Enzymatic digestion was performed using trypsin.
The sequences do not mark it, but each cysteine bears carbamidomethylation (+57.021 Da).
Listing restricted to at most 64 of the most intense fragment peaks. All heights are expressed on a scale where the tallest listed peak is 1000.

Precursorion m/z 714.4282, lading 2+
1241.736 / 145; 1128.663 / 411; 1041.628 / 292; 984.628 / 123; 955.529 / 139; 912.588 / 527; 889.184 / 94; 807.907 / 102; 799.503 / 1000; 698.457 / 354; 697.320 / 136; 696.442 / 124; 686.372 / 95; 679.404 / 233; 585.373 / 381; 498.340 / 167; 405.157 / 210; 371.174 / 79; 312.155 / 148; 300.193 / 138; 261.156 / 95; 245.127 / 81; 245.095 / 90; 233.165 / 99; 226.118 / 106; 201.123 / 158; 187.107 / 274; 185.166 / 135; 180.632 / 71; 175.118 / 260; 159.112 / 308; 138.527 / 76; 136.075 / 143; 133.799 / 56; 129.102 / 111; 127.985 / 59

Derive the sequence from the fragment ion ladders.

The precursor ion (m/z 714.4282, charge 2+) has a neutral mass of 1426.842 Da.

Stepping through the y ions from the C-terminus, beginning from water plus a proton (19.018):
y1 175.118: +156.100 = R
y(n) 498.340: +323.222 = unidentified residues
y(n) 585.373: +87.033 = S
y(n) 698.457: +113.084 = L/I
y(n) 799.503: +101.046 = T
y(n) 912.588: +113.085 = L/I
y(n) 1041.628: +129.040 = E
y(n) 1128.663: +87.035 = S
y(n) 1241.736: +113.073 = L/I
From the last y ion to the intact peptide (MH+): 186.11 = a gap, perhaps S + V

Take a proton (1.007) as the start and read the b series from the N-terminus:
b2 187.107: +186.100 = a gap, perhaps S + V
b3 300.193: +113.086 = L/I

From these steps alone: [gap 186.100]LSELTLS[gap 323.222]R. I and L are not distinguished.

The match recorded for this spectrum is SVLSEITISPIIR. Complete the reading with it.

Gap 186.100 -> SV (186.100)
Gap 323.222 -> PII (323.221)
Its calculated mass is 1426.840 Da, and the precursor gives 1426.842.

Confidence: 0.99
Assignments: {"y7": 799.503, "y8": 912.588, "y10": 1128.663, "y5": 585.373, "y6": 698.457, "a2": 159.112, "y9": 1041.628, "b2": 187.107, "y1": 175.118, "y4": 498.340, "LS internal": 201.123, "y11": 1241.736, "b3": 300.193}